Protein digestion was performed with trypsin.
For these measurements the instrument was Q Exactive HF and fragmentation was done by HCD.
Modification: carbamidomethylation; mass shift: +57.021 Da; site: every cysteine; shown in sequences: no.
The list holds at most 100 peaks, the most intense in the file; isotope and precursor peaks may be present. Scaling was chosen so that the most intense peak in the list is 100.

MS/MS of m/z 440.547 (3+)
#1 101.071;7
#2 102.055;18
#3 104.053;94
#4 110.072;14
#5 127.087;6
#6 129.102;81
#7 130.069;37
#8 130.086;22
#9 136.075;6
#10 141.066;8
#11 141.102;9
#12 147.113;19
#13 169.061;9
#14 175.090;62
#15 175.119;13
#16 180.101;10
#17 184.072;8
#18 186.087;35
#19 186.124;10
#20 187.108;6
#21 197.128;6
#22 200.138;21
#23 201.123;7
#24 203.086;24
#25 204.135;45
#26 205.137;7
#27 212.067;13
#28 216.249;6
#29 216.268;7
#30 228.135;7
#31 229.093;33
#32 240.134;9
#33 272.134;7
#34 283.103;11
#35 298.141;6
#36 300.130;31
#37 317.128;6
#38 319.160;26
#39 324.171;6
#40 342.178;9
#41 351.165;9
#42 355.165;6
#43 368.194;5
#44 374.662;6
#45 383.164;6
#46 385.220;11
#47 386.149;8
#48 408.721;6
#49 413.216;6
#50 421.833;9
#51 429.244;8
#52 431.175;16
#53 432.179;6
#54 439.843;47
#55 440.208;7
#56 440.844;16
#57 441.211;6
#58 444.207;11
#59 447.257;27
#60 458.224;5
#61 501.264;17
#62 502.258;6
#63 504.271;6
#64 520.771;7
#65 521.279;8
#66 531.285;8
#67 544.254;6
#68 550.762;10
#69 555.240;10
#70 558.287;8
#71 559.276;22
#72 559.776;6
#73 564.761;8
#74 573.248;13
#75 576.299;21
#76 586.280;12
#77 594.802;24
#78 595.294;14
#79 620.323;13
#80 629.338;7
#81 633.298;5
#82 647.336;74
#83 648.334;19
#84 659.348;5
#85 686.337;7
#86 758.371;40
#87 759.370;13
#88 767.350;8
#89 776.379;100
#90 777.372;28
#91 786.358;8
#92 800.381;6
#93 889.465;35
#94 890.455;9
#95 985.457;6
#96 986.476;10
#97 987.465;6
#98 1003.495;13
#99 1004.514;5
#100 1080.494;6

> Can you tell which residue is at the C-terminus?
Lysine (K).

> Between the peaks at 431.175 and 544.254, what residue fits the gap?
gap=113.079; residue=leucine or isoleucine (L/I); residue mass=113.084

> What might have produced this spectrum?
MANNIEAEKDGK
Match probability: 99%

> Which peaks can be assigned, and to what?
147.113 y1
204.135 y2
319.160 y3
447.257 y4
576.299 y5
647.336 y6
324.171 y6++
776.379 y7
889.465 y8
1003.495 y9
502.258 y9++
559.276 y10++
594.802 y11++
203.086 b2
317.128 b3
431.175 b4
544.254 b5
129.102 y1-H2O
130.086 y1-NH3
186.124 y2-H2O
187.108 y2-NH3
429.244 y4-H2O
558.287 y5-H2O
758.371 y7-H2O
986.476 y9-NH3
550.762 y10-NH3++
586.280 y11-NH3++
175.090 a2
186.087 internal-AN
200.138 internal-NI-CO
228.135 internal-NI
229.093 internal-NN
300.130 internal-ANN
342.178 internal-NNI
413.216 internal-ANNI
444.207 internal-AEKD
458.224 internal-EAEK
102.055 imm E
104.053 imm M
205.137 y2 iso1
432.179 b4 iso1
559.776 y10++ iso1
648.334 y6 iso1
759.370 y7-H2O iso1